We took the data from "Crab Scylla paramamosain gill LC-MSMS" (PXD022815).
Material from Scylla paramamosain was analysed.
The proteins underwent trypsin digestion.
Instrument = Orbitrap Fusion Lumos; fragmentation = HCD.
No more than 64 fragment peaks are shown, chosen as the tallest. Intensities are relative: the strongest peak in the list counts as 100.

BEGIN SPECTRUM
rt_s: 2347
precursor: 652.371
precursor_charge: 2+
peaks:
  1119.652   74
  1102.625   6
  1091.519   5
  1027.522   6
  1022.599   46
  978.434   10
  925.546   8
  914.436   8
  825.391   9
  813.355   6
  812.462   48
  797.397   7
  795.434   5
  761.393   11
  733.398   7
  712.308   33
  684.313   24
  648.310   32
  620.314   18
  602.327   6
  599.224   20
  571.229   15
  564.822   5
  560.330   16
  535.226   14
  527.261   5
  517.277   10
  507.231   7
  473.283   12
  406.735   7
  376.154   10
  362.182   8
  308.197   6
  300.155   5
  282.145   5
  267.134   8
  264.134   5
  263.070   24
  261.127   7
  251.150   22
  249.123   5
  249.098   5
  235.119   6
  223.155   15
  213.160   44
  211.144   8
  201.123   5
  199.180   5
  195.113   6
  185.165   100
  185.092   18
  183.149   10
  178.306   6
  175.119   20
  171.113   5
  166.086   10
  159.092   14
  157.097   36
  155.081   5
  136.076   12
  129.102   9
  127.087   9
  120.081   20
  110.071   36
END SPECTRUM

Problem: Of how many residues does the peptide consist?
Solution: Peptide length = 13 residues.

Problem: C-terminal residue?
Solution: Arginine (R).

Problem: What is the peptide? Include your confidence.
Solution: SPPPLPLEGGLAR, secure

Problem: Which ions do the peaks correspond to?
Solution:
y1 175.119
y5 473.283
y6 602.327
y8 812.462
y8^2+ 406.735
y9 925.546
y10 1022.599
y11 1119.652
y11^2+ 560.330
b2 185.092
b3 282.145
y8-NH3 795.434
y11-NH3 1102.625
b3-H2O 264.134
a2 157.097
internal LEG 300.155
internal PPL 308.197